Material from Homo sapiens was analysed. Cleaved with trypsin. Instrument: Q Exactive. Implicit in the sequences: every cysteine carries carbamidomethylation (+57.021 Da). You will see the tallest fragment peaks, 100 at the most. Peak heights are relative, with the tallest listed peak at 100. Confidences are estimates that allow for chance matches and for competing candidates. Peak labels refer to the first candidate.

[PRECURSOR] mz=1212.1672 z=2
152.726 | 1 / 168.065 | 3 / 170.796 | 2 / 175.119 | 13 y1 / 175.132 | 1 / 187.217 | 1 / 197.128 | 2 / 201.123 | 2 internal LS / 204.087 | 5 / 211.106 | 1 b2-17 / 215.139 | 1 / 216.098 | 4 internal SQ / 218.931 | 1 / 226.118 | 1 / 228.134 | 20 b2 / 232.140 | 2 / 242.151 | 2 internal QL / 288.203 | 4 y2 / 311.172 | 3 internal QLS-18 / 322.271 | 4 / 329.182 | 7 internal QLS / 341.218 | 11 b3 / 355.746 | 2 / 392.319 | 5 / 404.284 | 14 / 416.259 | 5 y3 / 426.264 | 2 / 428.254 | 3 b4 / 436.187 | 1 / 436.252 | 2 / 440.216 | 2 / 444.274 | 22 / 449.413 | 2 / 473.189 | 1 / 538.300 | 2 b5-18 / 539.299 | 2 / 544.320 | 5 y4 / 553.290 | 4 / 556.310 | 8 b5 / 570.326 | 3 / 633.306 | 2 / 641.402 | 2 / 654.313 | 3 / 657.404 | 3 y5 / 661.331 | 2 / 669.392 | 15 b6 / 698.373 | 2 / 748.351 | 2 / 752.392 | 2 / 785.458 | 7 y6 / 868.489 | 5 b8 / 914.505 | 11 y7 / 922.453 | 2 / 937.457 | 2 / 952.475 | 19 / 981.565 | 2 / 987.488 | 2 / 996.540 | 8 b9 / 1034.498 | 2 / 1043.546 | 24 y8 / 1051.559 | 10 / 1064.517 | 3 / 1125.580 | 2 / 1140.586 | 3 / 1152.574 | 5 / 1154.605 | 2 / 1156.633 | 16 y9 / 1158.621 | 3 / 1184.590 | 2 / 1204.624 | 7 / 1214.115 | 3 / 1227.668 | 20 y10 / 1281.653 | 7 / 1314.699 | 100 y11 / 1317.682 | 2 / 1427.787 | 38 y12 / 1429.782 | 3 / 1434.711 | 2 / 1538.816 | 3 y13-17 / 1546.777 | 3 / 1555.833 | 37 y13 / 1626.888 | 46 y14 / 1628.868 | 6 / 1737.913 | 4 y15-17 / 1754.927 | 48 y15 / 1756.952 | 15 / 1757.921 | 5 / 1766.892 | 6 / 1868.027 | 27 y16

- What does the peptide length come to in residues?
  Its length is 21 residues.

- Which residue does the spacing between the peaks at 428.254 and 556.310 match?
  gap=128.056; residue=glutamine (Q); residue mass=128.059

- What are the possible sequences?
  VQLSQIQAQISALEEQLQQIR, 99%

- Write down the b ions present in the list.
  b2, b3, b4, b5, b6, b8 and b9.

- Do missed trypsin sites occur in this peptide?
  Missed cleavages: none.

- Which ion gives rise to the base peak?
  The signal at m/z 1314.699 is annotated y11: the last 11 residues (SALEEQLQQIR), charge 1+.

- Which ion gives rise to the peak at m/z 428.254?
  m/z 428.254 is due to b4, that is, the first 4 residues (VQLS), charge 1+.